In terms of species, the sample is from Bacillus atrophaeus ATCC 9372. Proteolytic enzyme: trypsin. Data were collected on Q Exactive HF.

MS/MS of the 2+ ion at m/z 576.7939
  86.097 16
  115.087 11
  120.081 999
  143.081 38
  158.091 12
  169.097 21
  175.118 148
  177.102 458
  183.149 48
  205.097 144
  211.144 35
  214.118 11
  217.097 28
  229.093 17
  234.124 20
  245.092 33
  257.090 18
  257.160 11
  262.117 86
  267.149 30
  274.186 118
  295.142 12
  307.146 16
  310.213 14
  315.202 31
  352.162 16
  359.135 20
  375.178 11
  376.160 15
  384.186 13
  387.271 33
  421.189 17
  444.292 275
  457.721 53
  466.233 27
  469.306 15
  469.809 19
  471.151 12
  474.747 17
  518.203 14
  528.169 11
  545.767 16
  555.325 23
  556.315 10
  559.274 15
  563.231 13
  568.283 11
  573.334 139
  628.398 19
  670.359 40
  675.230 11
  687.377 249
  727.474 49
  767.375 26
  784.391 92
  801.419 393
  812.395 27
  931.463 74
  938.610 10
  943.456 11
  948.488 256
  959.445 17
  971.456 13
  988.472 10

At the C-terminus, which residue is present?
It is arginine (R).

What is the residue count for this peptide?
Its length is 10 residues.

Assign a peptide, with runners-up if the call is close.
GFFNNEGIVR, 99%

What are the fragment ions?
175.118 y1; 274.186 y2; 387.271 y3; 444.292 y4; 573.334 y5; 687.377 y6; 801.419 y7; 948.488 y8; 474.747 y8++; 205.097 b2; 352.162 b3; 158.091 y1-NH3; 257.160 y2-NH3; 555.325 y5-H2O; 784.391 y7-NH3; 931.463 y8-NH3; 466.233 y8-NH3++; 177.102 a2; 568.283 precursor-NH3++; 229.093 internal NN; 234.124 internal FN-CO; 262.117 internal FN; 267.149 internal FF-CO; 295.142 internal FF; 376.160 internal FNN; 86.097 immonium L/I; 120.081 immonium F

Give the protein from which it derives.
Uncharacterized protein (BATR1942_03655, A0ABM5LV06), residues 437 to 446.

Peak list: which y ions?
y1, y2, y3, y4, y5, y6, y7 and y8.

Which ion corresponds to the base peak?
m/z 120.081: immonium F, the immonium ion of phenylalanine.